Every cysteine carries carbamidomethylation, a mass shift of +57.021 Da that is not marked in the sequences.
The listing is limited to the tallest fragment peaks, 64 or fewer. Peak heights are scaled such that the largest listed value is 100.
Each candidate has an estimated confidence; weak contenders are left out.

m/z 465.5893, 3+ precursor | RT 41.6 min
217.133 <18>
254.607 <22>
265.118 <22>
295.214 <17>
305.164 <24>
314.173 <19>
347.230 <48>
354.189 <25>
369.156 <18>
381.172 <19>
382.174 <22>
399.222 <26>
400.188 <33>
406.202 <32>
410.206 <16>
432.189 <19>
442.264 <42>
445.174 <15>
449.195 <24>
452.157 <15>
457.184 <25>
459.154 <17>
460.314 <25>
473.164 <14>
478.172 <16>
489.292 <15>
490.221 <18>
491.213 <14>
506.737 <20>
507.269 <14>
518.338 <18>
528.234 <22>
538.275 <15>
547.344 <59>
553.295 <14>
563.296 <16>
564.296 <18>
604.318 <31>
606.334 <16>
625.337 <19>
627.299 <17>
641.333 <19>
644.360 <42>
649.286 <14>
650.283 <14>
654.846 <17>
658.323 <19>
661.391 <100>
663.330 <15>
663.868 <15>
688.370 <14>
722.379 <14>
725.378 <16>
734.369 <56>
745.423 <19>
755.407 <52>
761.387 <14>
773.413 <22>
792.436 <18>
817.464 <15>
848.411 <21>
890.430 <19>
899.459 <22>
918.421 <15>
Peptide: AKLEYENSLSLK (0.90)
Modifications: none | Calculated monoisotopic mass: 1393.7453 Da | Explained intensity: 29% | Observed mass: 1393.746 Da | Stretches of unproven order: A1-E4, Y5-E6, S10-K12
Labelled peaks: 347.230 is y(3) | 460.314 is y(4) | 547.344 is y(5) | 661.391 is y(6) | 442.264 is b(4) | 734.369 is b(6) | 848.411 is b(7) | 644.360 is y(6)-NH3 | 295.214 is b(3)-H2O | 918.421 is b(8)-NH3

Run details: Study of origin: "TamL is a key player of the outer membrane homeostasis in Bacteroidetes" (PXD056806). Derived from Flavobacterium johnsoniae. Sample details: medium: CYE medium. Cleavage enzyme: trypsin. Recorded on timsTOF Pro.